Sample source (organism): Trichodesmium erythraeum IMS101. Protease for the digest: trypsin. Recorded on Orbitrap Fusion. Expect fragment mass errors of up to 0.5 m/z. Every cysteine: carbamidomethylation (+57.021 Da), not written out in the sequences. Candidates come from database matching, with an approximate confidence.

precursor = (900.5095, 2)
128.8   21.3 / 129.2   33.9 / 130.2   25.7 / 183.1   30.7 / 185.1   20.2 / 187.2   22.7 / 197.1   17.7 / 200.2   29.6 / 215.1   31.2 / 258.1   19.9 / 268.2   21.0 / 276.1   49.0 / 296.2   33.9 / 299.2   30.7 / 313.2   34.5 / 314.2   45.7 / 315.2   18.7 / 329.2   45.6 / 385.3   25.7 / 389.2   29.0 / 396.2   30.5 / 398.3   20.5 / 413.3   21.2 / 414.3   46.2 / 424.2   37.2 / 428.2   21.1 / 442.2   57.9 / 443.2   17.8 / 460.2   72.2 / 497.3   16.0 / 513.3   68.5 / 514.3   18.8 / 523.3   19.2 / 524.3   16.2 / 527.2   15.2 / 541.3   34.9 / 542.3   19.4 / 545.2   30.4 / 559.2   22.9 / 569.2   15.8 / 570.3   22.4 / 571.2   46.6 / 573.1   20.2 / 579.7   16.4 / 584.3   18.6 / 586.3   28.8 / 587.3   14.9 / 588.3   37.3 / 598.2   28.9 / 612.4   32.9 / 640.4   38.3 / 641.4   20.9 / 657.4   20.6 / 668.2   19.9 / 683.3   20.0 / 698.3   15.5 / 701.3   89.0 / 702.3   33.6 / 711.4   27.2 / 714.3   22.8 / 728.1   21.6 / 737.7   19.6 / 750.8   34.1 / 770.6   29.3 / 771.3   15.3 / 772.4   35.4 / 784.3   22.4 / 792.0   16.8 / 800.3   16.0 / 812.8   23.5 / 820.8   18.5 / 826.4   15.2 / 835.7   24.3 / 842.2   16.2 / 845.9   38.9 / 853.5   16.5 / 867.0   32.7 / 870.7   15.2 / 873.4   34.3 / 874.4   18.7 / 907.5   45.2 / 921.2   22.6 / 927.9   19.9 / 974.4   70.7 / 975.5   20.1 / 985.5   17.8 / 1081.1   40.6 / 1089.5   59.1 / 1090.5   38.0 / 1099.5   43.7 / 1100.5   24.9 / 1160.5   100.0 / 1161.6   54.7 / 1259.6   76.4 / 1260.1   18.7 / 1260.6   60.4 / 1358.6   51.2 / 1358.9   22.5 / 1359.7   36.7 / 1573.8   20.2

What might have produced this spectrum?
{"KVTIVVADTGDIQAIEK": "very high, 99%"}

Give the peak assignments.
y2 276.1 | y3 389.2 | y4 460.2 | y5 588.3 | y6 701.3 | y8 873.4 | y9 974.4 | y10 1089.5 | y10++ 545.2 | y11 1160.5 | y12 1259.6 | y13 1358.6 | b3 329.2 | b4 442.2 | b5 541.3 | b6 640.4 | b7 711.4 | b8 826.4 | b11 1099.5 | y2-H2O 258.1 | y5-H2O 570.3 | b4-H2O 424.2 | b5-H2O 523.3 | a2 200.2 | a5 513.3 | a6 612.4 | y6-H2O or a7 683.3 | b6 isotope 641.4 | y6 isotope 702.3 | y8 isotope 874.4 | y9 isotope 975.5 | y10 isotope 1090.5 | b11 isotope 1100.5 | y11 isotope 1161.6

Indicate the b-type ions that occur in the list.
b3, b4, b5, b6, b7, b8 and b11.